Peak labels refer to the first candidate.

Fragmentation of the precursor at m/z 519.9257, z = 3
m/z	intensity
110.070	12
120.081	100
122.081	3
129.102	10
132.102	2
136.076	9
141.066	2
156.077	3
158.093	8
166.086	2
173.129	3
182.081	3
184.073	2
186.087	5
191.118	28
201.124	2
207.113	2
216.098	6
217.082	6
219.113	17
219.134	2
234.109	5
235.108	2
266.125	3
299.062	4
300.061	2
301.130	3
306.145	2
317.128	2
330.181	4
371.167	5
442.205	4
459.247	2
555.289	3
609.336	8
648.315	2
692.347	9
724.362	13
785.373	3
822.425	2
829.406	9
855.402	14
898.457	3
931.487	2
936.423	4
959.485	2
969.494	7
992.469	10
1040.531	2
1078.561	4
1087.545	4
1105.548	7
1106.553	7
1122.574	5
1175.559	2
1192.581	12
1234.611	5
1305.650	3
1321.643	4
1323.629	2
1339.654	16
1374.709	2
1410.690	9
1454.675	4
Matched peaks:
  110.070 imm H
  120.081 imm F
  136.076 imm Y
  173.129 internal SI-CO
  186.087 y3++
  191.118 a2
  201.124 internal SI
  207.113 internal FS-CO
  216.098 y2-H2O
  217.082 y2-NH3
  219.113 b2
  234.109 y2
  235.108 internal FS
  266.125 internal HQ
  301.130 internal YH
  306.145 internal AFS
  371.167 y3
  442.205 y4
  459.247 internal HHLA
  555.289 y5
  692.347 y6
  829.406 y7
  992.469 y8
  1087.545 y9-H2O
  1105.548 y9
  1106.553 y9 isotope
  1175.559 y10-NH3
  1192.581 y10
  1321.643 y11-H2O
  1339.654 y11
  1410.690 y12
Candidates, best first:
- FAFSIYHHLAHQS, probability 99%
Formula: C74H100N20O18
Calculated mass: 1556.7524 Da
Mass error: +1.8 ppm
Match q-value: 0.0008
Neutral mass: 1556.755 Da

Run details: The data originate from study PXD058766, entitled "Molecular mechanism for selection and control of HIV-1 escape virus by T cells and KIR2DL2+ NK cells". Organisms in this study: Homo sapiens and Human immunodeficiency virus 1. The study examines how HLA-C*12:02-restricted CD8+ T cells select an HIV-1 Pol escape mutant (PolV472A) and how KIR2DL2+ NK cells recognise cells infected with it. HLA class I immunopeptidomes were profiled from CD4.221-C*12:02 cells infected with wild-type NL4-3 or the PolV472A mutant virus, each sample split into odd and even HPLC fraction pools. Experimental condition: strain: CD4.221-C*12:02; material: B lymphoblastoid cells; treatment: HIV-1 NL4-3 PolV472A infection; genotype: virus Pol V472A mutant; time: 3 days post infection; extract: HLA class I peptides (W6/32 immunoprecipitation); fraction: odd fraction pool. The peptides under study were measured in the absence of a protease digestion step. The peptides were measured on Q Exactive HF.